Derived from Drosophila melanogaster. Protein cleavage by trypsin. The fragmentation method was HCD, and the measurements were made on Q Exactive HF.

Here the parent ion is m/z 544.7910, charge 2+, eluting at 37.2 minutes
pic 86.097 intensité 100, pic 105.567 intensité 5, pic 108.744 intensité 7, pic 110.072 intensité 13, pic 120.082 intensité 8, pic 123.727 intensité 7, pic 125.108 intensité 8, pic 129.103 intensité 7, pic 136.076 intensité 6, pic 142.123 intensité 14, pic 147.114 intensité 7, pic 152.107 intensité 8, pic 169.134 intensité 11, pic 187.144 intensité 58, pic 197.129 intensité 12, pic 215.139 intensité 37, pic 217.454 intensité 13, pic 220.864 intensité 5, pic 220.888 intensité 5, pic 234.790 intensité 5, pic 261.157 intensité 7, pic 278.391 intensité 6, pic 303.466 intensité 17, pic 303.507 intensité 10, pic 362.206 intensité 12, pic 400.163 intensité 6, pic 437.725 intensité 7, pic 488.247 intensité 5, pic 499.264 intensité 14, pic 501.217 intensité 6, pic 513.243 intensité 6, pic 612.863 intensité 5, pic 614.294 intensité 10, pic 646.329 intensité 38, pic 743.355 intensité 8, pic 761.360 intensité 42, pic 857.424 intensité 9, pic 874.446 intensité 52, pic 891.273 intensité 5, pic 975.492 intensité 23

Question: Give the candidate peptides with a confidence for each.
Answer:
1. LTLDFHTNK | very high, 99%

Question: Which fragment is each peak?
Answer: 86.10 [immonium L/I]; 110.07 [immonium H]; 120.08 [immonium F]; 129.10 [y1-H2O]; 147.11 [y1]; 187.14 [a2]; 197.13 [b2-H2O]; 215.14 [b2]; 261.16 [y2]; 362.21 [y3]; 400.16 [internal DFH]; 437.73 [y7++]; 488.25 [y8++]; 499.26 [y4]; 513.24 [internal LDFH]; 646.33 [y5]; 743.36 [y6-H2O]; 761.36 [y6]; 857.42 [y7-NH3]; 874.45 [y7]; 975.49 [y8]

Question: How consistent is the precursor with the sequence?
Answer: m/z (calc) = 544.7904; error = +1.1 ppm.